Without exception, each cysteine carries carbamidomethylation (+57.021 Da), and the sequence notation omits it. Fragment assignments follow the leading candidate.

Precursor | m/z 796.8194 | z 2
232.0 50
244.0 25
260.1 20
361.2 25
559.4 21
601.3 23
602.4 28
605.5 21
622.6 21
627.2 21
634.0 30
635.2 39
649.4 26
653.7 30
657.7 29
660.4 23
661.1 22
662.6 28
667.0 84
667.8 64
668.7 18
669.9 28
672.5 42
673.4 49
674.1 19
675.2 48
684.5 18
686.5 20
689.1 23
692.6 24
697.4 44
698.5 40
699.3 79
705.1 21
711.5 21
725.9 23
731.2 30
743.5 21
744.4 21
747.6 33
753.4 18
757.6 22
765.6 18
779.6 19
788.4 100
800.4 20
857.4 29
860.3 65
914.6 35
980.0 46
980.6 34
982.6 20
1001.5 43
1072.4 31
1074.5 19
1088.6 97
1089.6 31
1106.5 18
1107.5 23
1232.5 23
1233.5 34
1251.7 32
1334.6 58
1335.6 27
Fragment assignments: 1072.4 [y8+]; 1232.5 [y9+]; 260.1 [b2+]; 361.2 [b3+]; 232.0 [a2+]; 635.2 [b5+ or y5+]
Suggested sequence: CVTCNYCSQLCK - probable
Formula: C62H101N19O22S4 | Monoisotopic mass: 1591.6251 Da | Mass error: -0.6 ppm | Share of listed intensity explained: 9% | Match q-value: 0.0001 | From protein: Zinc finger MYM-type protein 2 (ZMYM2, Q9UBW7) | Order not shown by the fragments: C1-V2, N5-K12

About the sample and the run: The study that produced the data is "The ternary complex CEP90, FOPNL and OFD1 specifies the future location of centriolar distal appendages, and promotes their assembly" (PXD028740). The sample was obtained from Homo sapiens. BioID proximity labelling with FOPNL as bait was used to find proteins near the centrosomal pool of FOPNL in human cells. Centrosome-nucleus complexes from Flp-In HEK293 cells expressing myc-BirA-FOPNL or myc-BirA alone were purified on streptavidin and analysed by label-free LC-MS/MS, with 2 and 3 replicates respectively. Sample conditions: strain: HEK293 Flp-In T-REx; material: centrosome-nucleus complexes; extract: streptavidin pull-down (BioID). Peptides were generated by digestion with trypsin. The measurements used Orbitrap Fusion as the mass spectrometer and CID for fragmentation. Expect fragment mass errors of up to 0.5 m/z.